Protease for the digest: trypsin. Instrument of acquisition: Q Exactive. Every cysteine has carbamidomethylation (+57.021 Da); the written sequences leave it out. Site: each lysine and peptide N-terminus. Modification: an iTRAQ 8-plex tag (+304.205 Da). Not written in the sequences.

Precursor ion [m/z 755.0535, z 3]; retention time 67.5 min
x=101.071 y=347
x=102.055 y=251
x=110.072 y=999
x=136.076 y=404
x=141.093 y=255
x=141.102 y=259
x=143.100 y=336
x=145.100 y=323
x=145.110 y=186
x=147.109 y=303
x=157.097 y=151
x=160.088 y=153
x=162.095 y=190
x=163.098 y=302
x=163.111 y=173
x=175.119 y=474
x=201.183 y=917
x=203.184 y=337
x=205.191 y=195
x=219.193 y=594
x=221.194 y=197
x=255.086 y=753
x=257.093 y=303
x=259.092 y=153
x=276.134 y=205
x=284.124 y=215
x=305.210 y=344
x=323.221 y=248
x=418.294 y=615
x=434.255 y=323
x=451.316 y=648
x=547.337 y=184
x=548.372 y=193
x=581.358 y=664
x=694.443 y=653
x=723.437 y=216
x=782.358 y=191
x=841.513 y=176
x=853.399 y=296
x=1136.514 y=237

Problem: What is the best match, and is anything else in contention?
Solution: {"LYIFQASPADAGQYVCR": "99%"}

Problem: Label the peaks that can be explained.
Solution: 101.071 imm Q | 136.076 imm Y | 175.119 y1 | 284.124 internal-PAD | 305.210 tag ion | 418.294 b1 | 581.358 b2 | 694.443 b3 | 782.358 y6 | 841.513 b4 | 853.399 y7 | 1136.514 y10